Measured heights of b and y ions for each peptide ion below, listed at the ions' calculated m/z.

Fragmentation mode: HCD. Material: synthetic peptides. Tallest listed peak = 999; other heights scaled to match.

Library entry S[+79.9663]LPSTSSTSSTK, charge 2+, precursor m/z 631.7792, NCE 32
1) 147.113 (20) y1
2) 248.160 (20) y2
3) 281.090 (10) b2
4) 335.193 (20) y3
5) 422.225 (30) y4
6) 491.738 (999) y10++
7) 523.272 (30) y5
8) 548.280 (10) y11++
9) 610.304 (70) y6
10) 697.336 (130) y7
11) 798.384 (220) y8
12) 885.416 (360) y9
13) 982.469 (400) y10

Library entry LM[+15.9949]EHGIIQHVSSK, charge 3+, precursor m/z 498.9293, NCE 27
1) 147.113 (170) y1
2) 234.145 (140) y2
3) 261.127 (280) b2
4) 279.156 (290) y5++
5) 292.628 (50) b5++
6) 321.177 (500) y3
7) 343.185 (80) y6++
8) 349.171 (170) b6++
9) 390.169 (110) b3
10) 399.727 (270) y7++
11) 405.713 (120) b7++
12) 420.245 (529) y4
13) 456.269 (40) y8++
14) 469.742 (140) b8++
15) 484.780 (480) y9++
16) 527.228 (140) b4
17) 538.271 (529) b9++
18) 553.309 (809) y10++
19) 557.304 (809) y5
20) 584.250 (200) b5
21) 587.805 (270) b10++
22) 617.831 (999) y11++
23) 631.322 (210) b11++
24) 674.838 (130) b12++
25) 685.363 (440) y6
26) 691.348 (939) y12++
27) 697.334 (559) b6
28) 798.447 (320) y7
29) 810.418 (310) b7
30) 911.531 (50) y8
31) 938.476 (310) b8
32) 968.552 (200) y9

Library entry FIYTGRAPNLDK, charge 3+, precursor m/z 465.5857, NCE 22
1) 261.160 (80) b2
2) 435.743 (20) y8++
3) 486.267 (80) y9++
4) 567.799 (999) y10++
5) 624.341 (90) y11++

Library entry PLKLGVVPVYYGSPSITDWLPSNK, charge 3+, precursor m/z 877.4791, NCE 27
1) 147.113 (20) y1
2) 211.144 (50) b2
3) 261.156 (60) y2
4) 339.239 (100) b3
5) 348.188 (70) y3
6) 354.244 (10) b7++
7) 402.771 (80) b8++
8) 445.241 (999) y4
9) 452.305 (60) b9++
10) 509.345 (20) b5
11) 533.837 (110) b10++
12) 558.325 (170) y5
13) 608.413 (150) b6
14) 615.368 (30) b11++
15) 629.327 (460) y11++
16) 643.879 (40) b12++
17) 672.843 (70) y12++
18) 687.395 (50) b13++
19) 701.354 (10) y13++
20) 707.481 (470) b7
21) 744.404 (130) y6
22) 779.437 (20) b15++
23) 782.886 (30) y14++
24) 804.534 (30) b8
25) 835.979 (10) b16++
26) 859.431 (100) y7
27) 864.417 (20) y15++
28) 903.603 (160) b9
29) 944.017 (50) b18++
30) 960.479 (290) y8
31) 962.478 (100) y17++
32) 1037.056 (10) b19++
33) 1066.666 (170) b10
34) 1073.563 (70) y9
35) 1093.598 (10) b20++
36) 1160.595 (110) y10
37) 1229.729 (60) b11
38) 1257.647 (490) y11
39) 1286.751 (40) b12
40) 1344.679 (80) y12
41) 1373.783 (150) b13
42) 1401.701 (190) y13
43) 1564.764 (70) y14
44) 1727.828 (20) y15